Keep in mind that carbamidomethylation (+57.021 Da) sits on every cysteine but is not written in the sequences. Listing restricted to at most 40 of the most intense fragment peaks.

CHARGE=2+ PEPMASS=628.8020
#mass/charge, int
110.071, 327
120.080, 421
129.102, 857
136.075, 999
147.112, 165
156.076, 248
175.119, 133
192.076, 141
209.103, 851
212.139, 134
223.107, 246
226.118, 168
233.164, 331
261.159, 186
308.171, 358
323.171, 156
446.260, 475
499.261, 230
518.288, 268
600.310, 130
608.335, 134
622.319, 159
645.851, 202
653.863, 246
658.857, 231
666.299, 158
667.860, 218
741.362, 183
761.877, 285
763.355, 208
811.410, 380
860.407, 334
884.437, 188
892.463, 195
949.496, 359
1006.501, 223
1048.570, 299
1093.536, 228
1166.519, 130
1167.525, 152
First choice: YSNSEESLLSK
Reliability: 0.90
Mods: none
Elemental formula: C53H85N13O22
Monoisotopic mass: 1255.5932 Da
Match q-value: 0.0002
Order taken from the database: S4-S10
Matched peaks:
147.112,y_1
892.463,y_8
1006.501,y_9
1093.536,y_10
129.102,y_1-H2O
223.107,a_2
136.075,immonium Y
Further peaks fit a co-eluting peptide: AHVFQIDPTTK, 2+, precursor 628.83. Ions: b_2 209.103, b_3 308.171, y_4 446.260, b_7 811.410, y_8 949.496, y_9 1048.570

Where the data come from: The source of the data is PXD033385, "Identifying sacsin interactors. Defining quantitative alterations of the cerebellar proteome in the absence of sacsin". Species listed for the study: Homo sapiens and Mus musculus. Experimental condition: strain: C57BL/6; material: cerebellum; genotype: wild type; extract: whole tissue lysate (8 M urea); method: Orbitrap Exploris 480. Digested with trypsin. Fragmentation: HCD.